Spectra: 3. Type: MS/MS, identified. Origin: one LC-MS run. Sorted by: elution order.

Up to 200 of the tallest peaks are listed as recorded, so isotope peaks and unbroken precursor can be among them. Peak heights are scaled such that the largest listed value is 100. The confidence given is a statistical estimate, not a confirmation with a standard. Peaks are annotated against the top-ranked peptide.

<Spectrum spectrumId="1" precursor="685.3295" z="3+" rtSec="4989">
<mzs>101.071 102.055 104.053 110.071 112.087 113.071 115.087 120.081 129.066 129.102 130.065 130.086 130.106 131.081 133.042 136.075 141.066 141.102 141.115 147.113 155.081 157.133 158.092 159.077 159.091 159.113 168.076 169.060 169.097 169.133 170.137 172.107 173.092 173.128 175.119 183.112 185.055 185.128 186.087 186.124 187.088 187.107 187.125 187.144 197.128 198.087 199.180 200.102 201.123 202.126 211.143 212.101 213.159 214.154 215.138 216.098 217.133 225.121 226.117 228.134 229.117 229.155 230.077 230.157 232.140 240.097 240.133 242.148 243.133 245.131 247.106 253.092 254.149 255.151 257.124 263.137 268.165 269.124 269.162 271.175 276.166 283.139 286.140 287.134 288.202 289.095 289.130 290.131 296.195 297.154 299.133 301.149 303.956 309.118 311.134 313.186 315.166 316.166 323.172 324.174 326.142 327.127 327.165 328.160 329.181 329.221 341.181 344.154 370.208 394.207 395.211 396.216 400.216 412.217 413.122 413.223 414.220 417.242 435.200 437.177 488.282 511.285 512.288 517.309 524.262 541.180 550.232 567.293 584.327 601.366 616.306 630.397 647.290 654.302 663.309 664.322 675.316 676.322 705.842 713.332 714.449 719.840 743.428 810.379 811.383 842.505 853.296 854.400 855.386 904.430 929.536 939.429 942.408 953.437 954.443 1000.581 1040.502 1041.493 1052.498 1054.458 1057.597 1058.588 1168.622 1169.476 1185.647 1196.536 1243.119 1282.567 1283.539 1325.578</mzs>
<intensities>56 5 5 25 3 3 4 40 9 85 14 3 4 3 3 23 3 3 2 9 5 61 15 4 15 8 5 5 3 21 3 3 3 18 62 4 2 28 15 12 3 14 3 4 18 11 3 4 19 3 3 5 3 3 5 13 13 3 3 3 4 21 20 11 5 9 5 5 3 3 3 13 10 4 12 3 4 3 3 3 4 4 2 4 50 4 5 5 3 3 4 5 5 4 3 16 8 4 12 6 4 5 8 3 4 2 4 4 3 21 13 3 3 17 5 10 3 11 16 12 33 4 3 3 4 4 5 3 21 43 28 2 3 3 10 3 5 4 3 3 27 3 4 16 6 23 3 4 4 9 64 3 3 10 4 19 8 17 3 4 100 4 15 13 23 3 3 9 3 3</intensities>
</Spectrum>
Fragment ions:
102.055: immonium E
104.053: immonium M
112.087: immonium R-NH3
120.081: immonium F
158.092: y(1)-NH3
173.128: a(2)
175.119: y(1)
183.112: b(2)-H2O
201.123: b(2)
202.126: b(2) iso1
240.133: b(3)-H2O
287.134: y(2)-NH3
435.200: y(3)
550.232: y(4)
663.309: y(5)
705.842: y(11)++
810.379: y(6)
811.383: y(6) iso1
939.429: y(7)
1054.458: y(8)
1169.476: y(9)
1282.567: y(10)
Peptide call: ISGVEGTKLDDEFLDMER, probability 99%
Probable co-eluting peptide: ALQGASQIIAEIR, charge 2, m/z 685.40; its peaks: b(2) 185.128, y(2) 288.202, b(3) 313.186, b(4) 370.208, y(3) 417.242, y(4) 488.282, y(5) 601.366, y(6) 714.449, y(7) 842.505, y(8) 929.536, y(9) 1000.581, y(10) 1057.597

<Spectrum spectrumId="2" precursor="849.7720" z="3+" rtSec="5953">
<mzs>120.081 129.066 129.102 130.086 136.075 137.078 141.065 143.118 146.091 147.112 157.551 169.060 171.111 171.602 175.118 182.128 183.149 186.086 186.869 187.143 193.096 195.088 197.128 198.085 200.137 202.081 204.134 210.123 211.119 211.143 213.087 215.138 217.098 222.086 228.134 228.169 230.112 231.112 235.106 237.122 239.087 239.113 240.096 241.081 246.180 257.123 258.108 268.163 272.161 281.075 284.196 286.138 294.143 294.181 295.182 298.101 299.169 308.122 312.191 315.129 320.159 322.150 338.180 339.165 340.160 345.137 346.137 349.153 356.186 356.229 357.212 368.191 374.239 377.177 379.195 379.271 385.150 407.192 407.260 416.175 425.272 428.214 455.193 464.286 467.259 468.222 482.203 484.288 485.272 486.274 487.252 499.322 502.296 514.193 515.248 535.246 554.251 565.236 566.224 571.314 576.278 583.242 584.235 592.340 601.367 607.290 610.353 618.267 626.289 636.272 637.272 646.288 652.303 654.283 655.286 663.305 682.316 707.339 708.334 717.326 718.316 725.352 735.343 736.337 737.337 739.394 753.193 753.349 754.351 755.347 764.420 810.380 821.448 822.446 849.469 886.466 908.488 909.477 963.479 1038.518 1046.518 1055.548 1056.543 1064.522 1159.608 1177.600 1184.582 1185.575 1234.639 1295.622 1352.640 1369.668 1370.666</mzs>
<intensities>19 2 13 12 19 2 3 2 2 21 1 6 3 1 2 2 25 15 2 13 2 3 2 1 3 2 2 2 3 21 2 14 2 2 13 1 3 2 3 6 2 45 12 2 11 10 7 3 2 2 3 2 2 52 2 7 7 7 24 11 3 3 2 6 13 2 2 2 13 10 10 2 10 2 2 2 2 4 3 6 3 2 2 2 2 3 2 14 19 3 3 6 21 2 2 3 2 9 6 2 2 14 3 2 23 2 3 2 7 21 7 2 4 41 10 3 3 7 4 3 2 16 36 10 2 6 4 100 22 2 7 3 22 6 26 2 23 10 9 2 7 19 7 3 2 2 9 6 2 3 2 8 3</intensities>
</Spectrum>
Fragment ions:
120.081: immonium F
129.102: y(1)-H2O
130.086: y(1)-NH3
136.075: immonium Y
137.078: immonium Y iso1
143.118: AV-CO internal
147.112: y(1)
171.111: AV internal
183.149: PL-CO internal
186.086: GQ internal
187.143: LT-CO internal
197.128: VP internal
200.137: VQ-CO internal
211.119: a(2)
211.143: PL internal
215.138: LT internal
217.098: FS-H2O internal
228.134: VQ internal
228.169: y(2)-H2O
230.112: TQ internal
235.106: FS internal
239.113: b(2)
240.096: QE-H2O internal
246.180: y(2)
257.123: QQ internal
258.108: QE internal
268.163: AVP internal
272.161: TLG internal
286.138: DAV internal
294.181: PLT-H2O internal
295.182: PLT-H2O internal iso1
299.169: LGQ internal
308.122: SGY internal
312.191: PLT internal
315.129: QDA internal
320.159: GYV internal
322.150: b(3)-H2O
340.160: b(3)
345.137: TQD internal
356.229: y(3)-H2O
357.212: y(3)-NH3
374.239: y(3)
377.177: b(7)++
407.192: SGYV internal
416.175: TQDA internal
425.272: PLTL internal
428.214: LGQE internal
455.193: FSGY internal
468.222: b(4)
484.288: y(4)-H2O
485.272: y(4)-NH3
486.274: y(4)-NH3 iso1
502.296: y(4)
565.236: b(5)-H2O
566.224: b(5)-NH3
583.242: b(5)
601.367: y(5)
610.353: PLTLGQ internal
626.289: a(6)
636.272: b(6)-H2O
637.272: b(6)-H2O iso1
654.283: b(6)
655.286: b(6) iso1
725.352: a(7)
735.343: b(7)-H2O
753.349: b(7)
754.351: b(7) iso1
755.347: b(7) iso2
764.420: y(6)
821.448: y(7)
822.446: y(7) iso1
908.488: y(8)
963.479: b(9)
1038.518: y(9)-NH3
1046.518: b(10)-H2O
1055.548: y(9)
1056.543: y(9) iso1
1064.522: b(10)
1159.608: b(11)-H2O
1184.582: y(10)
1185.575: y(10) iso1
1234.639: b(12)
1295.622: y(11)-NH3
1352.640: y(12)-NH3
1369.668: y(12)
1370.666: y(12) iso1
Peptide call: THTQDAVPLTLGQEFSGYVQQVK with an M+1 precursor, probability 90%

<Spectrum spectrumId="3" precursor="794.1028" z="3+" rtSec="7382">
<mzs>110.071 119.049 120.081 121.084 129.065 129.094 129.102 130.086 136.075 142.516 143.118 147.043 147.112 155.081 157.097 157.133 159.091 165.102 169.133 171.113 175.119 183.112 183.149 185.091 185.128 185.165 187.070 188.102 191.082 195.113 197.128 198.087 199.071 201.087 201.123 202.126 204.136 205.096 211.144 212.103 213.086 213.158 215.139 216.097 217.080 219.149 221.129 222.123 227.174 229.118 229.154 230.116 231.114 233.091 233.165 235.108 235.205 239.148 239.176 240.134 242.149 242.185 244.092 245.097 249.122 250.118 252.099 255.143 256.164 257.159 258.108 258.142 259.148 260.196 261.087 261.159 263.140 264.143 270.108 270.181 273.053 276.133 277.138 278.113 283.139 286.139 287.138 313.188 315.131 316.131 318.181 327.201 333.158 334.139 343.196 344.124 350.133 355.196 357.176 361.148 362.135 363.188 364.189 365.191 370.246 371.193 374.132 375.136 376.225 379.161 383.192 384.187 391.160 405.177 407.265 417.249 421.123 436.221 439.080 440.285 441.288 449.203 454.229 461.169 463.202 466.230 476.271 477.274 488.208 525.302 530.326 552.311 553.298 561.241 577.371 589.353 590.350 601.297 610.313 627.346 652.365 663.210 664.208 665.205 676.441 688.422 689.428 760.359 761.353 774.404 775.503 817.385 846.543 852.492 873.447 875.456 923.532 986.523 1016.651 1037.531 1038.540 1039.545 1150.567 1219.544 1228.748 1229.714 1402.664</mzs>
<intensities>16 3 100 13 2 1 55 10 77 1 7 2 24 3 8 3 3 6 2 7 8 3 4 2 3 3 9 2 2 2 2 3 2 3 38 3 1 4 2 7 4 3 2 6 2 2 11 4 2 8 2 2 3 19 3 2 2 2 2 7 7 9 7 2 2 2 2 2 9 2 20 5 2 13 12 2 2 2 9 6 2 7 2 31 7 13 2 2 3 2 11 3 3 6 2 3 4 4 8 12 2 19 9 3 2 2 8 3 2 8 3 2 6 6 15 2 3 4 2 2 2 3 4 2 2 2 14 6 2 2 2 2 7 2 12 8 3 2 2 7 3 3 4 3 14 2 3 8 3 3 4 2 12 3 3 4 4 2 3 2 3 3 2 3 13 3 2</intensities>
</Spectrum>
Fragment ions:
120.081: immonium F
121.084: immonium F iso1
129.102: y(1)-H2O
130.086: y(1)-NH3
136.075: immonium Y
147.112: y(1)
204.136: y(3)++
242.149: GIA internal
242.185: y(2)-H2O
250.118: a(2)
256.164: VVG internal
258.108: GEA internal
260.196: y(2)
261.087: b(2)-NH3
270.108: PDG internal
270.181: AVV internal
278.113: b(2)
286.139: DGI internal
316.131: FGE-H2O internal
318.181: GIF internal
327.201: AVVG internal
334.139: FGE internal
357.176: DGIA internal
361.148: b(3)-H2O
362.135: b(3)-NH3
370.246: LKQ internal
371.193: GEAL internal
379.161: b(3)
383.192: PDGI internal
405.177: FGEA internal
407.265: y(3)
417.249: VGIF internal
454.229: PDGIA internal
553.298: PDGIAV internal
577.371: y(5)
676.441: y(6)
775.503: y(7)
846.543: y(8)
1016.651: y(10)
Peptide call: YNTFGEALKQPDGIAVVGIFLK, probability 99%

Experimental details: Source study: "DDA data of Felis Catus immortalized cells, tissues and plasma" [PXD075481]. Biological source: Felis catus. The sample: material: brain tissue; health: healthy. Proteins were digested with trypsin. Fragmentation was carried out by HCD, with Q Exactive HF as the instrument.